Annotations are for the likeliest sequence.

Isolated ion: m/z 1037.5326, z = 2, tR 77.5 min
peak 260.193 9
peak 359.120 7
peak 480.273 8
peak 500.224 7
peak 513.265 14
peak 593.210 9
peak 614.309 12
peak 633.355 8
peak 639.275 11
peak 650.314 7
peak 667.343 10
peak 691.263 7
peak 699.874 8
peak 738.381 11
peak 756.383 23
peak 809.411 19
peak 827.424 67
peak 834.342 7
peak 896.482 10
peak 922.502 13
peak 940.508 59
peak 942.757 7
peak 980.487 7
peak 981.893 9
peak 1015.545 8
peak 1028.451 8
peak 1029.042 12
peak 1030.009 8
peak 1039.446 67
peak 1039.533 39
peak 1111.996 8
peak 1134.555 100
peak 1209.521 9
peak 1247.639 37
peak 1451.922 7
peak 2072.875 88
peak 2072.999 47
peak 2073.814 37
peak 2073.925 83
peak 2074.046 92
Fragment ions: {"y9": 980.487, "y11 +PG": 1134.555, "y12 +L": 1247.639, "b5": 513.265, "b6 +T": 614.309, "b8 +AA": 756.383, "b9 +A": 827.424, "b10 +L": 940.508, "b7-H2O": 667.343, "b8-H2O": 738.381, "b9-H2O": 809.411, "b10-H2O": 922.502, "parent": 2074.046}
Putative peptide: DGQVLTAAALPGAQISFSDGR - 90%
Calculated mass: 2073.0491 Da; Share of listed intensity explained: 46%; Backbone bonds with an ion: 6 of 20; Precursor neutral mass: 2073.051 Da; Residues the ladder does not order: D1-L5, P11-G12, A13-R21

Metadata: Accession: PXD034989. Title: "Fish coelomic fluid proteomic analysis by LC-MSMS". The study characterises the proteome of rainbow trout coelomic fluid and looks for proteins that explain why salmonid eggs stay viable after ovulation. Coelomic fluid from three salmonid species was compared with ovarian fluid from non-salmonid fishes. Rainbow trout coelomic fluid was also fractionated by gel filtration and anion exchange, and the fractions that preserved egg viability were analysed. The proteins underwent trypsin digestion. Note that the instrument was timsTOF Pro.